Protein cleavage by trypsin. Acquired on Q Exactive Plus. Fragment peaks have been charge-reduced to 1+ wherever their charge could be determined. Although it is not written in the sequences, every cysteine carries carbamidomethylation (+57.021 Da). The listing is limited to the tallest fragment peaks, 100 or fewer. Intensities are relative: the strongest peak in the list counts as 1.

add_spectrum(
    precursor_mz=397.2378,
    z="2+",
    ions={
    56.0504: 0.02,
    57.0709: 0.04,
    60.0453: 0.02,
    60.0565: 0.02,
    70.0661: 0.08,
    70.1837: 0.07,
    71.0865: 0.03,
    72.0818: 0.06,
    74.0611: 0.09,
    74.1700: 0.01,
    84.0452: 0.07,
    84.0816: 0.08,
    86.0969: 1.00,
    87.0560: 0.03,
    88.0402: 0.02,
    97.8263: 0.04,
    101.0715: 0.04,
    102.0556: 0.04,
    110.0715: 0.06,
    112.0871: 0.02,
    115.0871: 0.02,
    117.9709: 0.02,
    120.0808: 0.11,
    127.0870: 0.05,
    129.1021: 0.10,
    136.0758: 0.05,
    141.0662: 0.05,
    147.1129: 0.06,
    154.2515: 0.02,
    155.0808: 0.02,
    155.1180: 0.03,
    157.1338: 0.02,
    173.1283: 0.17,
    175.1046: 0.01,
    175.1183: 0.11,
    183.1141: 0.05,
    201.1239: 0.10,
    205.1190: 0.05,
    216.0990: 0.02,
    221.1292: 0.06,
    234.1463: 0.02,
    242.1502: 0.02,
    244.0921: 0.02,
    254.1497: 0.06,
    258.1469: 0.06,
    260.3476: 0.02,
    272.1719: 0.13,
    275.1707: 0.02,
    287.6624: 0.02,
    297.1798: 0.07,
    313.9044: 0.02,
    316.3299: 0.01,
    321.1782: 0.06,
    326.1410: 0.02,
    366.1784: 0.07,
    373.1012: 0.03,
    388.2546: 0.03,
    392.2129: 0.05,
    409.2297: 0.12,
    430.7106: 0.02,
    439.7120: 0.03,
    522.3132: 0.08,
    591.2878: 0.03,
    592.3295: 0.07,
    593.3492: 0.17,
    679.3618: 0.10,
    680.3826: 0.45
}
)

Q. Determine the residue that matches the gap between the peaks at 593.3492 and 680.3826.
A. The gap amounts to 87.0334; the matching residue is serine (S) at residue mass 87.0320.

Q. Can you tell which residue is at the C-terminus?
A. Arginine, symbol R.

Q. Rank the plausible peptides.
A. LSALHPR
Estimated probability: 98%

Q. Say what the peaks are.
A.
  175.1183 y1
  272.1719 y2
  409.2297 y3
  593.3492 y5
  297.1798 y5 2+
  680.3826 y6
  201.1239 b2
  183.1141 b2-H2O
  254.1497 b3-H2O
  173.1283 a2
  60.0453 imm. S
  70.0661 imm. P
  86.0969 imm. L/I
  110.0715 imm. H
  112.0871 imm. R-NH3

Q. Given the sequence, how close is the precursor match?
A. Calculation gives m/z 397.2376, hence an error of +0.5 ppm.

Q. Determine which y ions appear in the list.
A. y1, y2, y3, y5 and y6.

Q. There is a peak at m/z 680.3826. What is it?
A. Assignment for m/z 680.3826: y6, i.e. the last 6 residues (SALHPR), charge 1+.